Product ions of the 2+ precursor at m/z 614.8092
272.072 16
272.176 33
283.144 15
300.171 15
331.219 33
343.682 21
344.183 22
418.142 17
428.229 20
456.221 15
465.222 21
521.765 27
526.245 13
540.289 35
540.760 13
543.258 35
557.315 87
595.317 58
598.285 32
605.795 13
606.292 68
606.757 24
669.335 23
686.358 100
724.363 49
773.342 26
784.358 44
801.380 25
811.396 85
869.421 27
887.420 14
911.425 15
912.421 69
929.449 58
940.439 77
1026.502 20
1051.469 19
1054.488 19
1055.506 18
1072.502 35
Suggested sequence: WIQDEPERR
How sure: 99%
PTMs: none; Elemental formula: C53H81N17O17; Monoisotopic mass: 1227.5996 Da; Precursor mass error: +3.4 ppm; Intensity explained: 59%; Cleavages seen: 7 of 8; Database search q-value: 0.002; Specificity: one end was not made by the enzyme; Order not shown by the fragments: P6-E7
Assigned peaks:
272.072 16 n/a
272.176 33 a2
283.144 15 n/a
300.171 15 b2
331.219 33 y2
343.682 21 y5^2
344.183 22 n/a
418.142 17 n/a
428.229 20 b3
456.221 15 y7-H2O^2
465.222 21 y7^2
521.765 27 y8^2
526.245 13 n/a
540.289 35 y4-NH3
540.760 13 n/a
543.258 35 b4
557.315 87 y4
595.317 58 n/a
598.285 32 n/a
605.795 13 parent-H2O^2
606.292 68 parent-NH3^2
606.757 24 n/a
669.335 23 y5-NH3
686.358 100 y5
724.363 49 n/a
773.342 26 n/a
784.358 44 y6-NH3
801.380 25 y6
811.396 85 n/a
869.421 27 n/a
887.420 14 n/a
911.425 15 y7-H2O
912.421 69 y7-NH3
929.449 58 y7
940.439 77 n/a
1026.502 20 a8
1051.469 19 n/a
1054.488 19 b8
1055.506 18 n/a
1072.502 35 n/a

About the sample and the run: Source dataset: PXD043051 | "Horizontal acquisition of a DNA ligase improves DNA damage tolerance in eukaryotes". The analysed material came from Adineta vaga. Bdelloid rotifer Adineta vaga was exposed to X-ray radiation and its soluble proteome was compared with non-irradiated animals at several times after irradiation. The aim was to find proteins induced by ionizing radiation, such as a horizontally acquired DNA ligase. Experimental condition: material: whole animal soluble protein extract. Digestion: trypsin. The instrument in this experiment was timsTOF Pro.